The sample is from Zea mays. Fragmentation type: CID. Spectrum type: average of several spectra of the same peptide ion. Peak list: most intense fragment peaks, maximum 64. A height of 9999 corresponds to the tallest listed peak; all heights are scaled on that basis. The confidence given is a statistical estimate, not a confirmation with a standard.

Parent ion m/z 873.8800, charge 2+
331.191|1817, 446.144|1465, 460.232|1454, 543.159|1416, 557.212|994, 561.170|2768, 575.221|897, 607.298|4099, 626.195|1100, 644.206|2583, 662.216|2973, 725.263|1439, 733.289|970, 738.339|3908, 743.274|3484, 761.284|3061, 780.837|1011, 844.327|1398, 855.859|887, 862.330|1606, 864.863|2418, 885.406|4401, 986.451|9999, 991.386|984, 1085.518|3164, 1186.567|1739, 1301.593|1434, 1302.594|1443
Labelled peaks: y3 331.191, y4 460.232, y5 607.298, y6 738.339, y7 885.406, y8 986.451, y9 1085.518, y10 1186.567, y11 1301.593, y14++ 780.837, b5 446.144, b6 561.170, b7 662.216, b8 761.284, b9 862.330, b6-H2O 543.159, b7-H2O 644.206, b8-H2O 743.274, b9-H2O 844.327, b10-H2O 991.386, a8 733.289, precursor-H2O++ 864.863, y11 13C 1302.594
Plausible peptides:
1. ADDGSDTVTFMFESPK [0.99]
Modified residues: none
Theoretical neutral mass: 1745.7454 Da
Matched intensity: 92%
Cleavages seen: 10 of 15
Protein match: Proliferating cell nuclear antigen (PCNA, Q43266)
Protein positions: 92-107
Residues the ladder does not order: A1-D2, D3-S5, S14-K16